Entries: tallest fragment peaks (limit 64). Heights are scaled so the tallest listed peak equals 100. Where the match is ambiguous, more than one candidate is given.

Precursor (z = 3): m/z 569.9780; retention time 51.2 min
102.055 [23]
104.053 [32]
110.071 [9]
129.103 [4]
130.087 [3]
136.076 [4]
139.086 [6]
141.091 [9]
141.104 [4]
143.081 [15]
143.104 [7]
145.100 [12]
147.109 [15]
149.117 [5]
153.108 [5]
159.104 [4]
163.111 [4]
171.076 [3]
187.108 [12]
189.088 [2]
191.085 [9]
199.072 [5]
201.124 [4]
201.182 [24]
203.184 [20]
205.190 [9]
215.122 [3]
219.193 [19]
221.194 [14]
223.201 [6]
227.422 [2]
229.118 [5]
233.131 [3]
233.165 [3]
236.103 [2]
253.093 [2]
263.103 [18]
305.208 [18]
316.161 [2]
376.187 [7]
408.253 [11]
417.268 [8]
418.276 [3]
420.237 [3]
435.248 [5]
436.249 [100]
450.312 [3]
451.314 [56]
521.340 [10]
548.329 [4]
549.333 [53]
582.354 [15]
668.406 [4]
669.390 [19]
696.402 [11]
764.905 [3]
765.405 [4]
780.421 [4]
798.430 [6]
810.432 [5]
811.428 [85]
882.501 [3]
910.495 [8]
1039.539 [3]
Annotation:
y1 451.314
y2 582.354
y3 669.390
y4 798.430
b1 436.249
b2 549.333
b3 696.402
b4 811.428
b5 910.495
b6 1039.539
y4-H2O 780.421
a1 408.253
a2 521.340
a3 668.406
a5 882.501
int. VE-CO 201.124
int. VE 229.118
int. FD 263.103
int. IFD 376.187
imm. E 102.055
imm. M 104.053
Call: [+304.2054]-MIFDVESMK[+304.2054]
Certainty: near certain
Mods: an iTRAQ 8-plex tag on the N-terminus and an iTRAQ 8-plex tag on K9; Calculated mass: 1706.9197 Da; Precursor error: -4.4 ppm; Cleavages seen: 8 of 8; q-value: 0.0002; Observed mass: 1706.912 Da

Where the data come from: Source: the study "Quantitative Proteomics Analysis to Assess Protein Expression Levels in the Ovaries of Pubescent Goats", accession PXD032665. Organism of origin: Capra hircus. Conditions of this sample: strain: Anhui white goat; material: ovary; itraq mix: prepubertal and pubertal ovaries. Digested with trypsin. Instrument of acquisition: Q Exactive HF.